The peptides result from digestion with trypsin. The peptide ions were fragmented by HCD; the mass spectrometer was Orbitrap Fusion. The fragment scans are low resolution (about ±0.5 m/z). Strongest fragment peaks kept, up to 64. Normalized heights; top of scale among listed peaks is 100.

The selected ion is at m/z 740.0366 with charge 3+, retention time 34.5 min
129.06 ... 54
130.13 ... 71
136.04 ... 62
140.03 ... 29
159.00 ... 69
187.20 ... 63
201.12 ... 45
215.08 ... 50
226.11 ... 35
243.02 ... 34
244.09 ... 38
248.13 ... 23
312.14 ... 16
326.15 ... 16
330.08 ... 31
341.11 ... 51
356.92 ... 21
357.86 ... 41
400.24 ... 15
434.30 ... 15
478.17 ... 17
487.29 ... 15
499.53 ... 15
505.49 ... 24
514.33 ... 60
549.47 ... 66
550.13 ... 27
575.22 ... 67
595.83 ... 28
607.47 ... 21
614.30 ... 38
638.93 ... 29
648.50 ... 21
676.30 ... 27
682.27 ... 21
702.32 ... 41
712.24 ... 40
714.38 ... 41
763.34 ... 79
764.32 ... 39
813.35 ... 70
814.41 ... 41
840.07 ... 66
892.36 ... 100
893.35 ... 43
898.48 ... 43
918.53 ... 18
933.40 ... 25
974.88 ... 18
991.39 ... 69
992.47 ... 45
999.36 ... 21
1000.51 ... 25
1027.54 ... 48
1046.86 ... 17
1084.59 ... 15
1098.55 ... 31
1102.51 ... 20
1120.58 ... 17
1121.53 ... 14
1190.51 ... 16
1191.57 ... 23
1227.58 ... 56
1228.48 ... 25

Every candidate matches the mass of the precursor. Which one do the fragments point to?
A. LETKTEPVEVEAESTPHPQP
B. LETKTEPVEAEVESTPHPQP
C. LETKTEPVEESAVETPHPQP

Answer B: LETKTEPVEAEVESTPHPQP. Matches (b and y ions) = 15 for A, 21 for B and 13 for C.

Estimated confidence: 99%
Assignments: y2 = 244.09 | y3 = 341.11 | y4 = 478.17 | y5 = 575.22 | y6 = 676.30 | y7 = 763.34 | y8 = 892.36 | y9 = 991.39 | y10 = 1120.58 | y11 = 1191.57 | b2 = 243.02 | b6 = 702.32 | b7++ = 400.24 | b8 = 898.48 | b9 = 1027.54 | b9++ = 514.33 | b10 = 1098.55 | b10++ = 550.13 | b11 = 1227.58 | b11++ = 614.30 | y2-H2O = 226.11 | y10-H2O = 1102.51 | b3-H2O = 326.15 | a2 = 215.08 | y7 iso1 = 764.32 | y8 iso1 = 893.35 | y9 iso1 = 992.47 | y10 iso1 = 1121.53 | b11 iso1 = 1228.48